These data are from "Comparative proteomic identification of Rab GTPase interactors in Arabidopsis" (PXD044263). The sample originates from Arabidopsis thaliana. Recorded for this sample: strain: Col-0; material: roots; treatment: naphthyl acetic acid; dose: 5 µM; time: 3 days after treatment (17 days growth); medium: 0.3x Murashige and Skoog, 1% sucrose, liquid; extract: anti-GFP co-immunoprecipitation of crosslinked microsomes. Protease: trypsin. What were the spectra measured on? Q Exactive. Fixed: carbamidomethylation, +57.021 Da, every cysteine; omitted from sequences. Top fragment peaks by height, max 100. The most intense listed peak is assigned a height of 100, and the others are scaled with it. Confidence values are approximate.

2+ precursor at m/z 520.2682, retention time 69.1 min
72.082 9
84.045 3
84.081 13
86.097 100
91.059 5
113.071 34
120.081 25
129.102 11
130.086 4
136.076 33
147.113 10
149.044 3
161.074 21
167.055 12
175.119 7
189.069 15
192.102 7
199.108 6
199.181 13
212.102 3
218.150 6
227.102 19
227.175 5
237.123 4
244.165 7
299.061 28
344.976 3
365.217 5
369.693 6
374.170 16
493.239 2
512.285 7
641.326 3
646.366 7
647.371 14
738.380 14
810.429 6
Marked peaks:
- y1 +K, 147.113
- y2 +A, 218.150
- y3 +F, 365.217
- y4 +F, 512.285
- y5 +E, 641.326
- y6 +P, 738.380
- y6²⁺, 369.693
- b2 +GM, 189.069
- y1-H2O, 129.102
- y1-NH3, 130.086
- a2, 161.074
- int. PE-CO, 199.108
- int. PE, 227.102
- int. PEF, 374.170
- imm E-H2O, 84.045
- imm K-NH3, 84.081
- imm L/I, 86.097
- imm F, 120.081
Sequence: GMLPEFFAK (99%)
Modifications: none
Elemental formula: C50H74N10O12S
Monoisotopic mass: 1038.5208 Da
Precursor neutral mass: 1038.522 Da